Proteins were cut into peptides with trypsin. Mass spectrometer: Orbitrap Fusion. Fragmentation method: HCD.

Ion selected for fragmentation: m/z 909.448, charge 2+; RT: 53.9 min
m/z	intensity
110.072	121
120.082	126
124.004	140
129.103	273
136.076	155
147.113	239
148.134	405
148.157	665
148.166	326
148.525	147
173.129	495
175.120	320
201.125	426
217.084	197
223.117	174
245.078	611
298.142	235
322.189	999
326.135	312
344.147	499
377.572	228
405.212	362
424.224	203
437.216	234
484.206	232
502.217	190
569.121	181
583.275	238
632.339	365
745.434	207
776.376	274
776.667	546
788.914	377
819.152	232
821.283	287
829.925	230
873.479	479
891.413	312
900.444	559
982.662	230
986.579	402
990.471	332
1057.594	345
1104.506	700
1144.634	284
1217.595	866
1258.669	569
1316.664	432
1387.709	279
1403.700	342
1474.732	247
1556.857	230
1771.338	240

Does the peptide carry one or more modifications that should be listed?
No.

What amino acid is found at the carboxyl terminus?
Lysine, symbol K.

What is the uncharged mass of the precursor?
1816.881 Da. Working: subtract the proton mass 1.00728 from the m/z, then multiply by 2.

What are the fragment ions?
147.113 y1, 424.224 y3, 776.376 y6, 990.471 y8, 1104.506 y9, 1217.595 y10, 1316.664 y11, 1403.700 y12, 1474.732 y13, 245.078 b2, 344.147 b3, 502.217 b5, 129.103 y1-H2O, 326.135 b3-H2O, 484.206 b5-H2O, 583.275 b6-H2O, 217.084 a2, 900.444 prec-H2O^2, 110.072 imm. H, 136.076 imm. Y

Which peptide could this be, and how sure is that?
EDVASVINDVNHTNYK [99%]

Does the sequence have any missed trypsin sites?
The peptide contains none.